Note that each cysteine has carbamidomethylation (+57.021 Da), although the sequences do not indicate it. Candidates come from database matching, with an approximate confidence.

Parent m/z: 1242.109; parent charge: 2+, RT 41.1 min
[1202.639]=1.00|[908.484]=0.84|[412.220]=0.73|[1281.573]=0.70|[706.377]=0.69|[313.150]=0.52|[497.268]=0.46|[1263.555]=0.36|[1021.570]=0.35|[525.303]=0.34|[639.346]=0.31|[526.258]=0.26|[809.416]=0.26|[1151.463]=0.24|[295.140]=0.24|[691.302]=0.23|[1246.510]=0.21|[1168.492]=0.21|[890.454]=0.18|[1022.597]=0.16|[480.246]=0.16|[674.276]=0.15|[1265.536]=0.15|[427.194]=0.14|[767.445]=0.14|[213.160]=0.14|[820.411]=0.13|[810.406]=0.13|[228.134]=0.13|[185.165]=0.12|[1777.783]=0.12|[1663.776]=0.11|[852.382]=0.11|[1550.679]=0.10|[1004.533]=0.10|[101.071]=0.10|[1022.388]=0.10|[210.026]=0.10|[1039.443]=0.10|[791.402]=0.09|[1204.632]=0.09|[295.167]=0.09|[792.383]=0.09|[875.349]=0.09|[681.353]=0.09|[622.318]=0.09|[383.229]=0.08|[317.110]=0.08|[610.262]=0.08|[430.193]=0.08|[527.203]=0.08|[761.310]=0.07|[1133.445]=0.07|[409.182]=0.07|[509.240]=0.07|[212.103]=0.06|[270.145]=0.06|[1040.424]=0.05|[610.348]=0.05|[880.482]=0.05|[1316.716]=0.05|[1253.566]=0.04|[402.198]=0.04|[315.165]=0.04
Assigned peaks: 295.167 y2, 706.377 y6, 820.411 y7, 1004.533 y9, 1202.639 y11, 317.110 b4, 430.193 b5, 691.302 b7, 1039.443 b10, 1168.492 b11, 1281.573 b12, 1663.776 b16, 527.203 b6-NH3, 674.276 b7-NH3, 761.310 b8-NH3, 875.349 b9-NH3, 1151.463 b11-NH3, 1263.555 b12-H2O, 402.198 a5, 270.145 int. PTA, 295.140 int. PSQ-H2O, 313.150 int. PSQ, 315.165 int. SQV, 383.229 int. IPTA, 412.220 int. LNPS, 427.194 int. NPSQ, 497.268 int. PTALN, 525.303 int. PSQVI, 101.071 Imm-Q
Peptide call: GSGDINFSNFEIPTALNPSQVIY
Confidence: 90%
Elemental formula: C112H167N27O37
Calculated monoisotopic mass: 2482.2016 Da
Bond coverage: 10 of 22
Source protein: Choice-of-anchor A domain-containing protein (ACA1_164810, L8GRM4)
Protein positions: 454-476
Organism: Acanthamoeba castellanii

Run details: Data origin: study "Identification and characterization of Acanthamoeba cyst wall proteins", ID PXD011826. Sample from Acanthamoeba castellanii str. Neff. Proteomic identification of cyst wall proteins of Acanthamoeba castellanii from purified mature cyst walls. Biological replicates were digested in solution or in gel with trypsin or chymotrypsin and analysed by LC-MS/MS to identify lectin families. Sample conditions: strain: Neff; material: purified mature cyst walls. The enzyme used for digestion was trypsin.